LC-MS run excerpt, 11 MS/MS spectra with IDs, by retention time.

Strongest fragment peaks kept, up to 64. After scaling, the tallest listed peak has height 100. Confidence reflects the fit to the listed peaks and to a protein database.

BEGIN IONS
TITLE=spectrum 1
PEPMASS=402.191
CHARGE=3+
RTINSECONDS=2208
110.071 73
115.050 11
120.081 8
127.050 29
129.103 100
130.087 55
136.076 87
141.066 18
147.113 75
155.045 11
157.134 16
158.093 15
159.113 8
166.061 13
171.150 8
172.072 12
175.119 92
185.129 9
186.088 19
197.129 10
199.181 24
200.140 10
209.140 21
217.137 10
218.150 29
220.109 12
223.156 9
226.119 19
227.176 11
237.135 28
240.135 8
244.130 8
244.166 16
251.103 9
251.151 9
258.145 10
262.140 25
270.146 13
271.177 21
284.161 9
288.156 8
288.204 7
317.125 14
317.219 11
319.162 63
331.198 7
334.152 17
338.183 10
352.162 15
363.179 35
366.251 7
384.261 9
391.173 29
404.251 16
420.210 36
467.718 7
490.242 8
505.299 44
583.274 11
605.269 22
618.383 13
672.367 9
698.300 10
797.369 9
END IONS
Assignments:
147.11,y1
262.14,y2
319.16,y3
420.21,y4
583.27,y5
698.30,y6
797.37,y7
467.72,y8(2+)
172.07,b2
129.10,y1-18
130.09,y1-17
244.13,y2-18
155.05,b2-17
391.17,b4-17
490.24,b5-17
605.27,b6-17
352.16,internal-HVD
110.07,imm H
136.08,imm Y
Assignment: GNVHVDYTGDK (prob. 0.99)
Explained intensity: 47% | Order not shown by the fragments: G1-N2
Apparently also in the isolation window: GGALTSVAK [z=2] - b2 115.05, b3 186.09, y2 218.15, y3 317.22, y4 404.25, y5 505.30, y6 618.38

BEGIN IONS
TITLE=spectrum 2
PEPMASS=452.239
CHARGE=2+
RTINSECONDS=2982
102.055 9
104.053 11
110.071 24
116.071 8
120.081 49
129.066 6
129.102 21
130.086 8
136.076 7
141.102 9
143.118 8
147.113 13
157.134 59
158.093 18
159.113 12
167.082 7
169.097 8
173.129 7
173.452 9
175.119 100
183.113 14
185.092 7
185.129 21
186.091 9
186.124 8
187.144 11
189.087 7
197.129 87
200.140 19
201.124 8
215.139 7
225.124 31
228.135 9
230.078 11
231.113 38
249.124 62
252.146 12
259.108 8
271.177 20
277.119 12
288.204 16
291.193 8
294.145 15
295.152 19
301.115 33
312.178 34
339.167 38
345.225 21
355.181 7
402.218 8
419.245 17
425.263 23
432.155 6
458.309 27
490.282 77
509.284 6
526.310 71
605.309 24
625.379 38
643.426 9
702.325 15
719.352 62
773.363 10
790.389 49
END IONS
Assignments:
175.12,y1
288.20,y2
419.25,y3
490.28,y4
605.31,y5
719.35,y6
790.39,y7
185.13,b2
158.09,y1-17
402.22,y3-17
702.33,y6-17
773.36,y7-17
157.13,a2
271.18,a3
301.12,internal-AND
432.16,internal-NDAM
104.05,imm M
Assignment: LANDAMLR (prob. 0.99)
Explained intensity: 38% | Order not shown by the fragments: none

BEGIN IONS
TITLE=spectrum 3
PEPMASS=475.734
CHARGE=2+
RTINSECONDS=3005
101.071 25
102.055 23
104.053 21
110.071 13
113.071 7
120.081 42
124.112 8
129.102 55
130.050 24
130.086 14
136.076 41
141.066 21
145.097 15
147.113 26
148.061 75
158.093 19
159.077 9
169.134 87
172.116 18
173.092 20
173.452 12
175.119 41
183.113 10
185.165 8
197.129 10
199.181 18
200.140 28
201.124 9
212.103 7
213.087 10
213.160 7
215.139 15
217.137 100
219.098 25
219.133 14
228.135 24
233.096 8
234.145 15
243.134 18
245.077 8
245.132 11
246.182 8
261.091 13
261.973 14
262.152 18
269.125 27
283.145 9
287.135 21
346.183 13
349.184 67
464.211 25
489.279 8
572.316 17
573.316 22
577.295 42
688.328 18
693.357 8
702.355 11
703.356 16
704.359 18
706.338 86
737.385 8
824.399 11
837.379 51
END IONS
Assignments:
175.12,y1
262.15,y2
349.18,y3
464.21,y4
577.30,y5
706.34,y6
837.38,y7
245.13,b2
158.09,y1-17
688.33,y6-18
217.14,a2
346.18,a3
102.06,imm E
104.05,imm M
Assignment: IMELDSSR (prob. 0.99)
Explained intensity: 36% | Order not shown by the fragments: none

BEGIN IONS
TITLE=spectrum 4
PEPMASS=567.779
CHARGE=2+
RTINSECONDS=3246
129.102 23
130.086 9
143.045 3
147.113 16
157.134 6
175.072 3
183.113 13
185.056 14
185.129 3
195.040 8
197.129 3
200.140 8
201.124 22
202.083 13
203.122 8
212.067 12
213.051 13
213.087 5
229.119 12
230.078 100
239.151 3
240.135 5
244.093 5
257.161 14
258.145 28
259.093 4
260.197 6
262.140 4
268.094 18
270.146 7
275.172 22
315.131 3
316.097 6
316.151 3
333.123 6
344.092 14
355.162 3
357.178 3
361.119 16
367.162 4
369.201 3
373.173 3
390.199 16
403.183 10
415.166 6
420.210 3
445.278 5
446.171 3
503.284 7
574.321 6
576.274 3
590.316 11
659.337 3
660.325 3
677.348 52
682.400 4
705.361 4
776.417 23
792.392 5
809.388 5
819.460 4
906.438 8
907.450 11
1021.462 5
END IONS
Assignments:
147.11,y1
260.20,y2
445.28,y4
574.32,y5
705.36,y6
792.39,y7
906.44,y8
1021.46,y9
229.12,b2
129.10,y1-18
130.09,y1-17
201.12,a2
Assignment: LDNSMENAIK (prob. 0.90)
Explained intensity: 18% | Order not shown by the fragments: N7-A8

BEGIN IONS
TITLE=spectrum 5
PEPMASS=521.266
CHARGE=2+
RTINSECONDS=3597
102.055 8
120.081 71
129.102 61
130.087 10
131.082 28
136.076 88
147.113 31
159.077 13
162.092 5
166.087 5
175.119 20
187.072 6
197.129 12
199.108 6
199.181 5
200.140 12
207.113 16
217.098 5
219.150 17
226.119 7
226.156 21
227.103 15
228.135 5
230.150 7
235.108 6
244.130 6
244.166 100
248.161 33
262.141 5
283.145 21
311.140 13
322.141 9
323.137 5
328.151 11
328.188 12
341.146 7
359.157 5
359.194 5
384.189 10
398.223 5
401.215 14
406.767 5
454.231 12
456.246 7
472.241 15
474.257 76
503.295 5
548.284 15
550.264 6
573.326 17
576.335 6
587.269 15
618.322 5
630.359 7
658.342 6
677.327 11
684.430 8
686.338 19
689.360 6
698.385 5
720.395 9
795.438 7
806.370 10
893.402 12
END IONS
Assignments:
147.11,y1
248.16,y2
474.26,y4
573.33,y5
720.40,y6
159.08,b2
322.14,b3
129.10,y1-18
130.09,y1-17
230.15,y2-18
359.19,y3-18
456.25,y4-18
550.26,b5-18
131.08,a2
328.15,internal-PET
102.06,imm E
120.08,imm F
136.08,imm Y
Assignment: SAYFVPETK (prob. 0.99)
Explained intensity: 48% | Order not shown by the fragments: S1-A2, P6-E7
Apparently also in the isolation window: FSEEFPER [z=2] - y1 175.12, b2 235.11, y3 401.22, y4 548.28, y5 677.33, y6 806.37, y7 893.40

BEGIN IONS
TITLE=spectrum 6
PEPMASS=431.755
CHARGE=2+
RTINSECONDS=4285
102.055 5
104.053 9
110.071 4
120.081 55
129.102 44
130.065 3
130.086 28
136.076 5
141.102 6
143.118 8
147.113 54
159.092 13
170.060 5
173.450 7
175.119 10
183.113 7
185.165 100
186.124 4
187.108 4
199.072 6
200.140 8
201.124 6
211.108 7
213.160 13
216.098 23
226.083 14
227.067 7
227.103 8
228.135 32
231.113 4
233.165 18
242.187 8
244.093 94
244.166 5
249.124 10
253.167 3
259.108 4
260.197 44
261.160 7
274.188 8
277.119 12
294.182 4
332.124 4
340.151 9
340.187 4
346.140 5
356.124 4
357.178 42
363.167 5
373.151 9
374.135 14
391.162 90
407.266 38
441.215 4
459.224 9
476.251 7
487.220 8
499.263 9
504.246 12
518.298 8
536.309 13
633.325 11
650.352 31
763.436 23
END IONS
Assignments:
147.11,y1
260.20,y2
407.27,y3
536.31,y4
650.35,y5
763.44,y6
213.16,b2
129.10,y1-18
130.09,y1-17
242.19,y2-18
518.30,y4-18
633.33,y5-17
185.17,a2
357.18,internal-LNE
373.15,internal-NEF-18
391.16,internal-NEF
504.25,internal-LNEF
102.06,imm E
120.08,imm F
Assignment: VLNEFLK (prob. 0.99)
Explained intensity: 58% | Order not shown by the fragments: none

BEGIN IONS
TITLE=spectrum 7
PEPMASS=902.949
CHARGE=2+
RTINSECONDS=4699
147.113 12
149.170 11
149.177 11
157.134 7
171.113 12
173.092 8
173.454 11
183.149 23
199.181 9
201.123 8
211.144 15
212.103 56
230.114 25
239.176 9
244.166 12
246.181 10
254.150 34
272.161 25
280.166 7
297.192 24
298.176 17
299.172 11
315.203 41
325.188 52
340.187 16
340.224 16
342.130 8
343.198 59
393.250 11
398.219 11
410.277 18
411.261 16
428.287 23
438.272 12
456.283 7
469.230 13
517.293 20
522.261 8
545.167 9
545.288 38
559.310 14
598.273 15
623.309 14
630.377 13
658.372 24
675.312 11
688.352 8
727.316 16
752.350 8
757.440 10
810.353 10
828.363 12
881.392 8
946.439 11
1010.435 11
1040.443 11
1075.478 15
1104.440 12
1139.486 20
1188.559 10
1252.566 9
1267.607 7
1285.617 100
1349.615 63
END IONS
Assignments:
147.11,y1
246.18,y2
522.26,y4
623.31,y5
752.35,y6
881.39,y7
1010.44,y8
1139.49,y9
1252.57,y10
1349.62,y11
675.31,y11(2+)
171.11,b2
272.16,b3
343.20,b4
456.28,b5
559.31,y5-64
688.35,y6-64
946.44,y8-64
1075.48,y9-64
1188.56,y10-64
1285.62,y11-64
254.15,b3-18
325.19,b4-18
438.27,b5-18
244.17,a3
315.20,a4
428.29,a5
212.10,internal-GTA-18
230.11,internal-GTA
340.19,internal-PLE
469.23,internal-PLEE
598.27,internal-PLEEE
727.32,internal-PLEEEE
Assignment: IGTALPLEEEETM(+15.99)EVK (prob. 0.99)
Explained intensity: 64% | Order not shown by the fragments: I1-G2, M13-E14

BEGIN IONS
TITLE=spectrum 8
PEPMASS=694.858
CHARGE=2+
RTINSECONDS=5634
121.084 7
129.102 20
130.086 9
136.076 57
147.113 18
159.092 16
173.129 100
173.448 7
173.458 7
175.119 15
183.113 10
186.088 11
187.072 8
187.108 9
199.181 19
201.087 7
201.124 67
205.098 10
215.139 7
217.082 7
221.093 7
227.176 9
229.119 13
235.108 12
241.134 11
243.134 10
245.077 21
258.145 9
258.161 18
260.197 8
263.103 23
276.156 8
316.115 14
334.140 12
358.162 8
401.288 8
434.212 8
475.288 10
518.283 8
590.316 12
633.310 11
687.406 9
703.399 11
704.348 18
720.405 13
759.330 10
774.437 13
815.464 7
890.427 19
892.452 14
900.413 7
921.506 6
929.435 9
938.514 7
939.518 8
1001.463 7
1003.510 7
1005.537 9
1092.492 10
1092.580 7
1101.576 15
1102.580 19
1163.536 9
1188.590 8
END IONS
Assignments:
147.11,y1
276.16,y2
518.28,y4
633.31,y5
704.35,y6
890.43,y7
1003.51,y8
1188.59,y10
201.12,b2
129.10,y1-18
130.09,y1-17
258.15,y2-18
183.11,b2-18
173.13,a2
316.12,internal-ADE
358.16,internal-DEL
159.09,imm W
Assignment: TVANLWADELEK (prob. 0.99)
Explained intensity: 39% | Order not shown by the fragments: T1-V2, A3-N4, E9-L10
Apparently also in the isolation window: YGITREEQDAFALDSQLK [z=3] - b2 221.09, y2 260.20, y4 475.29, y5 590.32, y6 703.40, y7 774.44, y8 921.51, b9 1092.49, b10 1163.54

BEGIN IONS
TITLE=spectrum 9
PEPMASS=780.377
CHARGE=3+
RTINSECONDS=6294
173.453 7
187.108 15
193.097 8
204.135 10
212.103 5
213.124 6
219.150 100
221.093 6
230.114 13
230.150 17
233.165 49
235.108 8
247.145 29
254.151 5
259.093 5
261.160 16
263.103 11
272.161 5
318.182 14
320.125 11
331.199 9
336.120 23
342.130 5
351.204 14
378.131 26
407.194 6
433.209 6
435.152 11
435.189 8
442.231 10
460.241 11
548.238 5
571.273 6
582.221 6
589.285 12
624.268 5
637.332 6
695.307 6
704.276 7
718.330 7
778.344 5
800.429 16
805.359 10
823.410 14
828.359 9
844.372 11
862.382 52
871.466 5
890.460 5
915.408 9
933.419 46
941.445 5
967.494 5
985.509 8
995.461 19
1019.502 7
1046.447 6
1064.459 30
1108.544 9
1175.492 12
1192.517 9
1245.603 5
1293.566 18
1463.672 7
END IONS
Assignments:
204.14,y2
351.20,y3
637.33,y6
823.41,y7
995.46,y9
1108.54,y10
1245.60,y11
261.16,b2
318.18,b3
187.11,y2-17
233.17,a2
336.12,internal-GYD
435.19,internal-GYDV
Assignment: FLGYDVVADNHIGDWGTQFGK (prob. 0.90)
Explained intensity: 24% | Order not shown by the fragments: F1-L2, Y4-N10, G13-D14, G16-Q18, G20-K21

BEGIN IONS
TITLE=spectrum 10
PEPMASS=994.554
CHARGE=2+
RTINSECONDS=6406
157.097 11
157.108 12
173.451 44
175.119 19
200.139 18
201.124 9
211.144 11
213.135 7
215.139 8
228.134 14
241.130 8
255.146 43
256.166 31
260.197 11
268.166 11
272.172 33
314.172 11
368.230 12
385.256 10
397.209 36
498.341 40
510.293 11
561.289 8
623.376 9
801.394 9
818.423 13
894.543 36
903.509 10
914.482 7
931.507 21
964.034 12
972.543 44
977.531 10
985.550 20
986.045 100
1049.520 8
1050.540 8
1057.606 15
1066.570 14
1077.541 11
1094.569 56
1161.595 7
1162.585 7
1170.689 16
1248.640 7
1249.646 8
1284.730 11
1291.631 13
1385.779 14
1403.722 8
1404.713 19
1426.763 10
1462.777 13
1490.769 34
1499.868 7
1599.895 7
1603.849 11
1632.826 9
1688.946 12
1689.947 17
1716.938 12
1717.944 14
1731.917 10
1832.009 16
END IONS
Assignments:
175.12,y1
272.17,y2
385.26,y3
498.34,y4
894.54,y8
1057.61,y9
1170.69,y10
1284.73,y11
1385.78,y12
1832.01,y16
818.42,b7
931.51,b8
1094.57,b9
1248.64,b11
1490.77,b13
1603.85,b14
1716.94,b15
157.11,y1-18
255.15,y2-17
368.23,y3-17
241.13,b2-17
801.39,b7-17
914.48,b8-17
1077.54,b9-17
903.51,a8
1066.57,a9
1462.78,a13
1688.95,a15
985.55,parent-18(2+)
986.05,parent-17(2+)
200.14,internal-NL-28
211.14,internal-LP
215.14,internal-TL
228.13,internal-NL
268.17,internal-PGI
397.21,internal-PGIE
510.29,internal-PGIEI
623.38,internal-PGIEIL
1249.65,b11 isotope
1689.95,a15 isotope
1717.94,b15 isotope
Assignment: RTMTLTNLYPGIEILPR (prob. 0.99)
Explained intensity: 72% | Order not shown by the fragments: T2-L5, P10-G11, I12-E13

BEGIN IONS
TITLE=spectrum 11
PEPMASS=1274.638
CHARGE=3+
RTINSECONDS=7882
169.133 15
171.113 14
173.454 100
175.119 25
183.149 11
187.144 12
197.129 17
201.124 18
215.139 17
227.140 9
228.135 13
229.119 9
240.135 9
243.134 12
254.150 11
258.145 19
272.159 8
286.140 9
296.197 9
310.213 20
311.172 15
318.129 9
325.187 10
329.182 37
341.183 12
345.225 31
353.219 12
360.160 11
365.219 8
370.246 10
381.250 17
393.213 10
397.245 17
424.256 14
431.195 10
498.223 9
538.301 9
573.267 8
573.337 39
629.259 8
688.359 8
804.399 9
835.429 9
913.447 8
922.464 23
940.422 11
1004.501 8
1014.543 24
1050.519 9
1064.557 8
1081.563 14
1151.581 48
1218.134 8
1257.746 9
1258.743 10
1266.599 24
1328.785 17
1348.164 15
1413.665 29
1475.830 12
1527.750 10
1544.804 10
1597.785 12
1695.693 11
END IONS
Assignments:
175.12,y1
345.23,y3
573.34,y5
688.36,y6
835.43,y7
922.46,y8
1050.52,y9
1151.58,y10
1266.60,y11
1413.67,y12
1597.79,y14
272.16,b3
329.18,b4
254.15,b3-18
311.17,b4-18
424.26,b5-18
538.30,b7-18
228.14,internal-GLG
240.14,internal-SLG-18
258.15,internal-SLG
286.14,internal-DAV
Assignment: ASLGLGGITSQLVSLHEEGLM(+15.99)DALFDTQSFDLDAVR (prob. 0.90)
Explained intensity: 40% | Order not shown by the fragments: A1-L3, L5-D22, A23-L24, L32-D33, A34-V35

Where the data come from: In terms of species, the sample is from Fusobacterium nucleatum subsp. nucleatum ATCC 23726. Recorded for this sample: strain: ATCC 23726; material: cells; genome: NZ_CP028109.1. The proteins were cleaved with trypsin. Fragment spectra were generated by HCD and measured on Orbitrap Fusion.